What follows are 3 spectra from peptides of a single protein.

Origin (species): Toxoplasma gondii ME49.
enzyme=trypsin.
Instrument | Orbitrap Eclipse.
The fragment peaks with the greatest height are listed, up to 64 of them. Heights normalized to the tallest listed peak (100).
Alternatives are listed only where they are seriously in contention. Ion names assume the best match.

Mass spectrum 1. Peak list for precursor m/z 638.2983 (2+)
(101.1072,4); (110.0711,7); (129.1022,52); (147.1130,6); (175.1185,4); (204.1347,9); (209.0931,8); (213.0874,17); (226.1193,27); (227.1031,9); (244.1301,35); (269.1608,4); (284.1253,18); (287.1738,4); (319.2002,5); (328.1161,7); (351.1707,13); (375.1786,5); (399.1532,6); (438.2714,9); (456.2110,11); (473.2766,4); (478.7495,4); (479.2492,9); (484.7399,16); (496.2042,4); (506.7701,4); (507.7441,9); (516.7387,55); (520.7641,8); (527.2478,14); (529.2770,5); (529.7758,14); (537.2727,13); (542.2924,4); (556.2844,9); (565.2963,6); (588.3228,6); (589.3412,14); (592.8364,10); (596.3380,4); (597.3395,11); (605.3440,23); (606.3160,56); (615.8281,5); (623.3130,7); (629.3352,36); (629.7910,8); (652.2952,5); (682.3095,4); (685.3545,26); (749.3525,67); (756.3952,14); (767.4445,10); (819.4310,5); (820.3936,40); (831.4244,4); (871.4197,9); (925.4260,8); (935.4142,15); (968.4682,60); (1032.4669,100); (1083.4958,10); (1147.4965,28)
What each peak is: 147.1130 y1 +K; 204.1347 y2 +G; 351.1707 y3 +M(+15.99); 537.2727 y5 +SV; 652.2952 y6 +D; 749.3525 y7 +P; 375.1786 y7^2+; 820.3936 y8 +A; 935.4142 y9 +D; 1032.4669 y10 +P; 516.7387 y10^2+; 1147.4965 y11 +D; 244.1301 b2 +KD; 456.2110 b4 +PD; 527.2478 b5 +A; 925.4260 b9; 129.1022 y1-18; 287.1738 y3-64; 473.2766 y5-64; 685.3545 y7-64; 756.3952 y8-64; 871.4197 y9-64; 968.4682 y10-64; 484.7399 y10-64^2+; 1083.4958 y11-64; 226.1193 b2-18; 227.1031 b2-17; 101.1072 a1; 629.7910 precursor-17^2+; 213.0874 internal-DP; 284.1253 internal-PDA; 328.1161 internal-DPD; 399.1532 internal-DPDA; 496.2042 internal-PDAPD
Leading candidate: KDPDAPDSVM(+15.99)GK (prob. 99%)

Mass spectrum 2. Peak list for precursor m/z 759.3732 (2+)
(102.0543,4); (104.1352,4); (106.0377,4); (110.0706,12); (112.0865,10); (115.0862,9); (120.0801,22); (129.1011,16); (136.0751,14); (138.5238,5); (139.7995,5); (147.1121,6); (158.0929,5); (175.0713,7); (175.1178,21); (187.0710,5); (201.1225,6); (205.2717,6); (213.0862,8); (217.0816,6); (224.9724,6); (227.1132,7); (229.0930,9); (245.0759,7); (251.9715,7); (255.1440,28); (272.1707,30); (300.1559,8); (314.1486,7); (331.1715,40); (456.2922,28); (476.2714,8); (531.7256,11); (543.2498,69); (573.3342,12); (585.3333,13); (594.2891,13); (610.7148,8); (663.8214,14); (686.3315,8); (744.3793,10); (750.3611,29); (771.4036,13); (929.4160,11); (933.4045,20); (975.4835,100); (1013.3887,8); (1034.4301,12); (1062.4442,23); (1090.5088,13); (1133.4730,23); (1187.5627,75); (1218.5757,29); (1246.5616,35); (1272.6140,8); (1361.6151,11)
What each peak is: 175.1178 y1 +R; 272.1707 y2 +P; 456.2922 y4 +AL; 585.3333 y5 +E; 771.4036 y7 +GE; 975.4835 y9 +GF; 1090.5088 y10 +D; 1187.5627 y11 +P; 594.2891 y11^2+; 175.0713 b2 +SS; 331.1715 b3 +R; 543.2498 b5 +PD; 933.4045 b9; 1062.4442 b10 +E; 531.7256 b10^2+; 1133.4730 b11 +A; 1246.5616 b12 +L; 158.0929 y1-17; 255.1440 y2-17; 663.8214 y12-17^2+; 314.1486 b3-17; 1218.5757 a12; 750.3611 precursor-18^2+; 187.0710 internal-GE; 213.0862 internal-PD; 102.0543 imm. E; 112.0865 imm. R-17; 120.0801 imm. F
Leading candidate: SSRPDGFGEEALPR (prob. 99%)

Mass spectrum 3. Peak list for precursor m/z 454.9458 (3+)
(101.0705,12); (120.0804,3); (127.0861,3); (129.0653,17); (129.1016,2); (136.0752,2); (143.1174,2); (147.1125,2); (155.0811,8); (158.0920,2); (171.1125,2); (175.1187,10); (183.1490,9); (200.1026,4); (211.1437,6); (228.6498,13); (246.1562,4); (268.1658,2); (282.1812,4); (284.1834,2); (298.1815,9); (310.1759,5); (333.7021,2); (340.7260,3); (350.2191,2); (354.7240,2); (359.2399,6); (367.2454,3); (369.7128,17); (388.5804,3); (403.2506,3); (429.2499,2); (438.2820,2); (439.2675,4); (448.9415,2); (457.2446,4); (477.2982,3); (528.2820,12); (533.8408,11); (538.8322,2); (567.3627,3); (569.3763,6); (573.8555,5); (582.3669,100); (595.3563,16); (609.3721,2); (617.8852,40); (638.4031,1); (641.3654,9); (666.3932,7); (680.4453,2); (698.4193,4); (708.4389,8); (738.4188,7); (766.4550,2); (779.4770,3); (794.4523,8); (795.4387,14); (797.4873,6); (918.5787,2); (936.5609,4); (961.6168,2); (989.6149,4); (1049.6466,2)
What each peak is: 175.1187 y1 +R; 246.1562 y2 +A; 359.2399 y3 +L; 228.6498 y4^2+ +P; 569.3763 y5 +I; 698.4193 y6 +E; 797.4873 y7 +V; 477.2982 y8^2+ +R; 533.8408 y9^2+ +L; 582.3669 y10^2+ +P; 388.5804 y10^3+; 617.8852 y11^2+ +A; 129.0653 b2 +GA; 200.1026 b3 +A; 794.4523 b8; 158.0920 y1-17; 438.2820 y4-18; 439.2675 y4-17; 779.4770 y7-18; 936.5609 y8-17; 1049.6466 y9-17; 573.8555 y10-17^2+; 609.3721 y11-17^2+; 101.0705 a2; 766.4550 a8; 448.9415 precursor-18^3+; 183.1490 internal-PL-28; 211.1437 internal-PL; 282.1812 internal-APL; 367.2454 internal-PLR; 595.3563 internal-PLRVE; 708.4389 internal-PLRVEI
Leading candidate: GAAPLRVEIPLAR (prob. 99%)

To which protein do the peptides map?
RNA recognition motif-containing protein (TGME49_217540, A0A125YG07).

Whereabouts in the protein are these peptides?
GAAPLRVEIPLAR (83-95), SSRPDGFGEEALPR (96-109), KDPDAPDSVMGK (151-162).

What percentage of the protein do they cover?
Out of 351 residues, 39; that is 11%.